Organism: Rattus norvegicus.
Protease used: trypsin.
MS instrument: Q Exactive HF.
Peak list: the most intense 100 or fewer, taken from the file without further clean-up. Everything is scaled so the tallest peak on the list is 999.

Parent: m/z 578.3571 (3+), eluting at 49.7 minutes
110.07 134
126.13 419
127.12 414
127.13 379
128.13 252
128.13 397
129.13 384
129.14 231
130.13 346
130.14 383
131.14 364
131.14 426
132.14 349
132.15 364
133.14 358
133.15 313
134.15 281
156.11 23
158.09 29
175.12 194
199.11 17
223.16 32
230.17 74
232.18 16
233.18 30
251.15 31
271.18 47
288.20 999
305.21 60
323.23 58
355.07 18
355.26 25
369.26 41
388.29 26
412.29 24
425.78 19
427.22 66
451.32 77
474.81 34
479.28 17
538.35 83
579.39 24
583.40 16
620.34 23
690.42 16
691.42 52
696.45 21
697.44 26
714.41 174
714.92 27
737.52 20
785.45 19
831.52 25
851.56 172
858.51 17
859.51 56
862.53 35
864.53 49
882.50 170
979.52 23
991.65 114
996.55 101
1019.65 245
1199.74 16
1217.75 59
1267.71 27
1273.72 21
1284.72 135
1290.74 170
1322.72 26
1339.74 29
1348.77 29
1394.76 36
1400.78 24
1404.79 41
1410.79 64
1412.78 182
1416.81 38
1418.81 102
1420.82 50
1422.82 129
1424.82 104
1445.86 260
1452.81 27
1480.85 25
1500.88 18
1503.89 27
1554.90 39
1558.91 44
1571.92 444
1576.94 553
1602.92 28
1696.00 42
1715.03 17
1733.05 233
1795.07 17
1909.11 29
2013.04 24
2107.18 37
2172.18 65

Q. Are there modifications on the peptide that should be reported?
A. Yes, the peptide is modified: a TMTpro tag on the N-terminus and a TMTpro tag on K1.

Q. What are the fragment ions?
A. 175.12 -> y1 +R, 288.20 -> y2 +I, 714.41 -> y6, 785.45 -> y7 +A, 882.50 -> y8 +P, 996.55 -> y9 +N, 737.52 -> b1 +(+304.21)-K(+304.21), 369.26 -> b1²⁺, 851.56 -> b2 +N, 474.81 -> b3²⁺ +P, 1019.65 -> b4 +A, 1217.75 -> b6 +PT, 1445.86 -> b8 +ID, 158.09 -> y1-NH3, 271.18 -> y2-NH3, 979.52 -> y9-NH3, 1199.74 -> b6-H2O, 991.65 -> a4, 1733.05 -> precursor, 427.22 -> int. PTID, 305.21 -> tag ion, 126.13 -> reporter, 127.12 -> reporter, 127.13 -> reporter, 128.13 -> reporter, 128.13 -> reporter, 129.13 -> reporter, 129.14 -> reporter, 130.13 -> reporter, 130.14 -> reporter, 131.14 -> reporter, 131.14 -> reporter, 132.14 -> reporter, 132.15 -> reporter, 133.14 -> reporter, 133.15 -> reporter, 134.15 -> reporter

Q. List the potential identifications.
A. {"(+304.21)-K(+304.21)NPAPTIDIR": "firm"}